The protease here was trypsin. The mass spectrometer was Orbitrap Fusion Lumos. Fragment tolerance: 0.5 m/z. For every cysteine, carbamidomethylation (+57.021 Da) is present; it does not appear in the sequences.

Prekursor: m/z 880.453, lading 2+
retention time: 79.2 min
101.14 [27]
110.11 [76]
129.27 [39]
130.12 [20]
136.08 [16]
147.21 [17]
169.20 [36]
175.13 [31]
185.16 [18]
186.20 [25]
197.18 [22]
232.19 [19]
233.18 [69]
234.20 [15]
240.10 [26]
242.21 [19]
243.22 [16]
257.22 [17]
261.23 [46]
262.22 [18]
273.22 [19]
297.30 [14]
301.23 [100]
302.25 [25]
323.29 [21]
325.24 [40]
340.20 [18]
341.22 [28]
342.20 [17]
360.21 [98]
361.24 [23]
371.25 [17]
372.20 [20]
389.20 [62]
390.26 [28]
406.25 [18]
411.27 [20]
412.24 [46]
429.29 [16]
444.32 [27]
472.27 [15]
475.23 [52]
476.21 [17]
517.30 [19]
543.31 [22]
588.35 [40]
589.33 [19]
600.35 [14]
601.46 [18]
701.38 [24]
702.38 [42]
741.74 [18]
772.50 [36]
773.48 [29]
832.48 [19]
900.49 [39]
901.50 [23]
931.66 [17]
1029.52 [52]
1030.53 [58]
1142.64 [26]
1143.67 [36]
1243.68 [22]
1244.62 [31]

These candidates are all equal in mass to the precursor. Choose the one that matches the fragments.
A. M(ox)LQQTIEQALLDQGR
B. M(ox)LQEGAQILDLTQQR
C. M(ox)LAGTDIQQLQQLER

A fits best. A count of matched b and y ions gives 14 for A, 3 for B and 3 for C.

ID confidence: confident
Interpreted peaks:
175.13  y1
232.19  y2
233.18  a2
261.23  b2
360.21  y3
371.25  b3-H2O
372.20  b3-NH3
389.20  b3
475.23  y4
476.21  y4 M+1
517.30  b4
588.35  y5
589.33  y5 M+1
600.35  b5-H2O
701.38  y6
772.50  y7
832.48  a7
900.49  y8
901.50  y8 M+1
1029.52  y9
1142.64  y10
1243.68  y11